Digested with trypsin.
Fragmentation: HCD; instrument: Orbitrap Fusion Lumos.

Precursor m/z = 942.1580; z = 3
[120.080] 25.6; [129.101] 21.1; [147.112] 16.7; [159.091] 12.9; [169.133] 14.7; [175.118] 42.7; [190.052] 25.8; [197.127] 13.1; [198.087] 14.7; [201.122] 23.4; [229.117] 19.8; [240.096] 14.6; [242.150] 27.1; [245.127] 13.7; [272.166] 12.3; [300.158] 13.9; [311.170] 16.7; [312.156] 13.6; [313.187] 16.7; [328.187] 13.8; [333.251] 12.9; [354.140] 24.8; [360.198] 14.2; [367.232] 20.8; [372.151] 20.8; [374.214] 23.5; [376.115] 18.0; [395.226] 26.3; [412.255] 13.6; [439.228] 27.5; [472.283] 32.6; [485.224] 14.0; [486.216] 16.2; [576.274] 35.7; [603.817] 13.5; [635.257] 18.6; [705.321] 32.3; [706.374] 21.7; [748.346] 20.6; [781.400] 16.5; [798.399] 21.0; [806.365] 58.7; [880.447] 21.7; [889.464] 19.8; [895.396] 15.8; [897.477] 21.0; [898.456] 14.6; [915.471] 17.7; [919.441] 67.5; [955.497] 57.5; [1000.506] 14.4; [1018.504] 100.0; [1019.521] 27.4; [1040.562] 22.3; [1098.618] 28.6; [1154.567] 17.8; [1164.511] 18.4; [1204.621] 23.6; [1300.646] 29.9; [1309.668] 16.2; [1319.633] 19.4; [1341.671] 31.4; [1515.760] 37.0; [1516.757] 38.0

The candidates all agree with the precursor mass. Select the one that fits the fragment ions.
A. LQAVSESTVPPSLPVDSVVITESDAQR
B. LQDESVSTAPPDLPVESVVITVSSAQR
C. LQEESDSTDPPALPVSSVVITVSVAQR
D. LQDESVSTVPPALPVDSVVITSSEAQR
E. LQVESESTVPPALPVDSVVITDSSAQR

A
Series b and y, matched ions: 16 for A, 4 for B, 3 for C, 4 for D and 4 for E.

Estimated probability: 0.99
Labelled peaks:
169.13  internal-VP-CO
175.12  y1
197.13  internal-VP
201.12  internal-TV
242.15  b2
245.13  y4(2+)
312.16  internal-PVD
313.19  b3
374.21  y3
395.23  b4-NH3
412.26  b4
576.27  y5
705.32  y6
798.40  b8-H2O
806.37  y7
897.48  b9-H2O
898.46  b9-NH3
915.47  b9
919.44  y8
955.50  y18(2+)
1000.51  y9-H2O
1018.50  y9
1154.57  y22-H2O(2+)
1204.62  y11
1319.63  y12
1515.76  y14
1516.76  y14+i